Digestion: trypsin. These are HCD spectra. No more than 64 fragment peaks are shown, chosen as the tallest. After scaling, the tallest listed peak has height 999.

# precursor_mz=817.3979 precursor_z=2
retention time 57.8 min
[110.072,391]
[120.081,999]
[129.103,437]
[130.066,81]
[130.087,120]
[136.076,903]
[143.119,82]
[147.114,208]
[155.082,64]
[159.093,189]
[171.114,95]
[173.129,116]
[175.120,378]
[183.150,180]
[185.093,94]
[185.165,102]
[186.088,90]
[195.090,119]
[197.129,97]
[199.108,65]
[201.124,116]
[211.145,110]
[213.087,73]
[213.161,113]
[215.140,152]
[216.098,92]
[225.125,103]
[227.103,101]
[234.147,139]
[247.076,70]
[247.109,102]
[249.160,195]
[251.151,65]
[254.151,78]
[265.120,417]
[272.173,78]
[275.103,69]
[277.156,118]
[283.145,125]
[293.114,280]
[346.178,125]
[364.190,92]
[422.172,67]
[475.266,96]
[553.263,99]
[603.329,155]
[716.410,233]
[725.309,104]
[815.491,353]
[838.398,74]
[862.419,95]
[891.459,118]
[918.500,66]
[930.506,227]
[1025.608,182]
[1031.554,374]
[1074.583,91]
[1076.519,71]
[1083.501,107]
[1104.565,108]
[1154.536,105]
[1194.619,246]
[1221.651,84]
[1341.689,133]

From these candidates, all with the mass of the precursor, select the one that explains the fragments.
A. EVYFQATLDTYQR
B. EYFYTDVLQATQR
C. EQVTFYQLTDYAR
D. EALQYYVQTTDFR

B, i.e. EYFYTDVLQATQR.

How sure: 0.99
Explained peaks:
120.081 F immonium
136.076 Y immonium
265.120 a2
175.120 y1
1031.554 y9
293.114 b2
1194.619 y10
716.410 y6
930.506 y8
603.329 y5
1341.689 y11
213.161 int. VL
185.165 int. VL-CO
475.266 y4
275.103 b2-H2O
422.172 b3-H2O
Likely also present: LYSIASSAIGDFGDSK, 2+, precursor 815.90. Ions: y1 147.114, y2 234.147, b2 277.156, b3 364.190, y5 553.263, y8 838.398, y11 1083.501, y12 1154.536